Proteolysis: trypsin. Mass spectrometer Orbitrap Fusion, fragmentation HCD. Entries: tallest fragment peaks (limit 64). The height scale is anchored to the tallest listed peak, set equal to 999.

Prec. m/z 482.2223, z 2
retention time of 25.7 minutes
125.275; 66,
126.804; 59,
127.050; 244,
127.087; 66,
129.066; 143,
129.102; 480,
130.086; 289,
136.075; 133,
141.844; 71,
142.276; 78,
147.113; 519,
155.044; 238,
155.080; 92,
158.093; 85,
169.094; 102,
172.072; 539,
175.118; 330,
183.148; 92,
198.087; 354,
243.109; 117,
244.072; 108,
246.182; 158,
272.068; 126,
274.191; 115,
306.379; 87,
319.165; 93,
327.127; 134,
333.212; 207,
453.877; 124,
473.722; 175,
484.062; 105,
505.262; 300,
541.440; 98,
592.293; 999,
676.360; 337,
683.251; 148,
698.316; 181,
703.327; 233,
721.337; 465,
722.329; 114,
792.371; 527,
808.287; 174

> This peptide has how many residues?
10 residues in total.

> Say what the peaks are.
- 147.113: y1
- 246.182: y2
- 333.212: y3
- 505.262: y5
- 592.293: y6
- 721.337: y7
- 792.371: y8
- 172.072: b2
- 243.109: b3
- 129.102: y1-18
- 130.086: y1-17
- 703.327: y7-18
- 155.044: b2-17

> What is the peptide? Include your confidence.
GNAESGDSVK
Match probability: 99%

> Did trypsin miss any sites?
None present.

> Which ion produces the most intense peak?
m/z 592.293 is due to y6, that is, the last 6 residues (SGDSVK), charge 1+.

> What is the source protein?
SR-related and CTD-associated factor 4 (SCAF4, O95104), residues 794 to 803.